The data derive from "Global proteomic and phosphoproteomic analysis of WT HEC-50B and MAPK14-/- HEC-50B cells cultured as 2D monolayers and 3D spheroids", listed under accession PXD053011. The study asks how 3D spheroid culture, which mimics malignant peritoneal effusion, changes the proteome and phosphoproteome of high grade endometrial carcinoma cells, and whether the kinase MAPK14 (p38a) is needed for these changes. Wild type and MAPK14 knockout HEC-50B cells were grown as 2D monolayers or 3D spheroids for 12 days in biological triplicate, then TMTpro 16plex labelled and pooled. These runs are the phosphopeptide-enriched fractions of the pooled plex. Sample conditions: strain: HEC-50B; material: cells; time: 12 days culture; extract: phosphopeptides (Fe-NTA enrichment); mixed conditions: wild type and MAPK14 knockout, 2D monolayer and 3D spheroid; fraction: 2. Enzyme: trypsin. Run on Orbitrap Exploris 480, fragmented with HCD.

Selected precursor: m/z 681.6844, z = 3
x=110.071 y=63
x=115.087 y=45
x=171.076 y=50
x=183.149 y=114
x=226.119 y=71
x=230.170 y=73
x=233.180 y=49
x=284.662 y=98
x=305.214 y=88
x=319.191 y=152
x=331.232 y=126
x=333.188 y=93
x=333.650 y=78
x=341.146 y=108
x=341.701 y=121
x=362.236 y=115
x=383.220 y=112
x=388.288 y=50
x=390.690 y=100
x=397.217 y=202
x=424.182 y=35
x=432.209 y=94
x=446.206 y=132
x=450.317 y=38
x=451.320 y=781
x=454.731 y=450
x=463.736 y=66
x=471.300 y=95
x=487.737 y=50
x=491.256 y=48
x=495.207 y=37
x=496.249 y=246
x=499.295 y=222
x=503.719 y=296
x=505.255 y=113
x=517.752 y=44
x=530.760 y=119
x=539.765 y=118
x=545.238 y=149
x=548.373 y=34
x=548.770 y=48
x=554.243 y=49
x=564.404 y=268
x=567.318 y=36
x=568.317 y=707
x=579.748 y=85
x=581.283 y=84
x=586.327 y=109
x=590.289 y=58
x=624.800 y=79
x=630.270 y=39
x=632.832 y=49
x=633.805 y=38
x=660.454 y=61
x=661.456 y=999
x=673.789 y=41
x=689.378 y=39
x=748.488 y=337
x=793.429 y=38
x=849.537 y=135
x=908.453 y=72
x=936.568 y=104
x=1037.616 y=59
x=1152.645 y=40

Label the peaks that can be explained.
451.320  y1
564.404  y2
661.456  y3
331.232  y3(2+)
748.488  y4
849.537  y5
936.568  y6
1037.616  y7
1152.645  y8
689.378  y10(2+)
362.236  b1
499.295  b2
333.650  b3(2+)
446.206  b5(2+)
503.719  b6(2+)
554.243  b7(2+)
568.317  b3-H3PO4
284.662  b3-H3PO4(2+)
333.188  b4-H3PO4(2+)
793.429  b5-H3PO4
397.217  b5-H3PO4(2+)
908.453  b6-H3PO4
454.731  b6-H3PO4(2+)
495.207  b6-NH3(2+)
505.255  b7-H3PO4(2+)
545.238  b7-H2O(2+)
548.770  b8-H3PO4(2+)
471.300  a2
226.119  internal PQ
341.146  internal PQD
630.270  internal PQDTST
110.071  H immonium
305.214  whole tag

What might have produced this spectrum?
[TMTpro]-GHS[Phospho]PQDTSTSPIK[TMTpro] - confident

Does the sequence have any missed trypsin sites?
No missed sites.

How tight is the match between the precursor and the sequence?
That is an error of -0.8 ppm, since the calculated m/z is 681.6850.

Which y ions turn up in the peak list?
y1, y2, y3, y4, y5, y6, y7, y8 and y10.